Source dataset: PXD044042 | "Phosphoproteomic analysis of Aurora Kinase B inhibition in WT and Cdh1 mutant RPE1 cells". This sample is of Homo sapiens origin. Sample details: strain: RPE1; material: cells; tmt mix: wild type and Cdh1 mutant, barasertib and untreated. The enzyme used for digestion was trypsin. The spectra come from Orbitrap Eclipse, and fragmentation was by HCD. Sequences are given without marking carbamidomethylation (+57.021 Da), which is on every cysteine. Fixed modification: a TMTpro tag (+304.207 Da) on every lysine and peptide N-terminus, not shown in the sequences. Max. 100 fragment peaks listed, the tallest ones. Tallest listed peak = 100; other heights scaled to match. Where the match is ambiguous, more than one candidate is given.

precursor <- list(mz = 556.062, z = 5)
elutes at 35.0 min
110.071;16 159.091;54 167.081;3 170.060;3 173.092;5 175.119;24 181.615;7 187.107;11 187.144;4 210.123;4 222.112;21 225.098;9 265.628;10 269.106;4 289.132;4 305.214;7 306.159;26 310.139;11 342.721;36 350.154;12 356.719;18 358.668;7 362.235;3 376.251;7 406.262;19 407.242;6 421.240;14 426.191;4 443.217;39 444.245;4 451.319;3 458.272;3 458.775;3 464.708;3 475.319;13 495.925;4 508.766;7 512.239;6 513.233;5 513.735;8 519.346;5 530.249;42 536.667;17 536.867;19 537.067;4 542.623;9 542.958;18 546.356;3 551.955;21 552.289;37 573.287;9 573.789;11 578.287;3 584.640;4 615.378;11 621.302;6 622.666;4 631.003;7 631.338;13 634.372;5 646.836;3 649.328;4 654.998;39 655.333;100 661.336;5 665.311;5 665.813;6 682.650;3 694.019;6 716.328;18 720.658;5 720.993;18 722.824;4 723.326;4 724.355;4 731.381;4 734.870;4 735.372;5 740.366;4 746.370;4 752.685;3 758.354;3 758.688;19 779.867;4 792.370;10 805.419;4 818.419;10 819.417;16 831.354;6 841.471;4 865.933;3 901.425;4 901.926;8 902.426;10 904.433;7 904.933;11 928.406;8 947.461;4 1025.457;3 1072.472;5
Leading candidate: TLDS(ph)DEERPRPAPPDWSHMR
Conf.: secure, 99%
Modified residues: phosphorylation on S4 | Chemical formula: C109[13C]7H180N33[15N]2O40PS | Monoisotopic mass: 2775.2761 Da | Protein: HIRA-interacting protein 3 (HIRIP3, Q9BW71) | Protein positions: 527-546 | Neutral mass: 2775.274 Da
Peaks accounted for:
- y1+, 175.119
- y2+, 306.159
- y3+, 443.217
- y3++, 222.112
- y4+, 530.249
- y4++, 265.628
- y5+, 716.328
- y5++, 358.668
- y6+, 831.354
- y7+, 928.406
- y7++, 464.708
- y7+++, 310.139
- y8+, 1025.457
- y8++, 513.233
- b1+, 406.262
- b2+, 519.346
- b3+, 634.372
- b10++, 792.370
- y2-NH3+, 289.132
- y3-NH3+, 426.191
- y4-H2O+, 512.239
- y5-NH3++, 350.154
- b5-H3PO4+, 818.419
- b6-H3PO4+, 947.461
- imm H, 110.071
- imm W, 159.091
- cleaved tag, 305.214